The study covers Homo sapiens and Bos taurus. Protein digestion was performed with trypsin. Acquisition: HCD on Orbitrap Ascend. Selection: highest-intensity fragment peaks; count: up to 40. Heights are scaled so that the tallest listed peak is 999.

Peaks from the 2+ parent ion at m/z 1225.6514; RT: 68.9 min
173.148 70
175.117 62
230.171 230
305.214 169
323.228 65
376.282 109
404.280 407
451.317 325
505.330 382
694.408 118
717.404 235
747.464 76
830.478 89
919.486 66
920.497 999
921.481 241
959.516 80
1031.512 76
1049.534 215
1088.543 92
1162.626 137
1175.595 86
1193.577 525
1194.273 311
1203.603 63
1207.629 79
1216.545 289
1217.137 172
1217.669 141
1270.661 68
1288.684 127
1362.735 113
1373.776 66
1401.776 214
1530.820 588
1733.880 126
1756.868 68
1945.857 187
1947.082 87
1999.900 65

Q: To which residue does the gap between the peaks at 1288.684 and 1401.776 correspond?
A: The observed gap, 113.092, agrees with the residue mass of leucine or isoleucine (L/I), 113.084.

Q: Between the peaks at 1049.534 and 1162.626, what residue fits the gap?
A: The gap amounts to 113.092; the matching residue is leucine or isoleucine (L/I) at residue mass 113.084.

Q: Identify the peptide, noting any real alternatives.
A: (tmtpro)-VTPDIEESLLEPENEK(tmtpro)
Posterior probability: 99%
Alternative assignments: none close

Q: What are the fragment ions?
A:
305.214,whole tag
376.282,a1
404.280,b1
451.317,y1
505.330,b2
694.408,y3
717.404,b4
830.478,b5
920.497,y5
959.516,b6
1031.512,y6-H2O
1049.534,y6
1162.626,y7
1175.595,b8
1217.137,precursor-NH3 2+
1270.661,b9-H2O
1288.684,b9
1362.735,y9
1373.776,a10
1401.776,b10
1530.820,b11
1733.880,y12

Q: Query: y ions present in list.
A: y1, y3, y5, y6, y7, y9 and y12.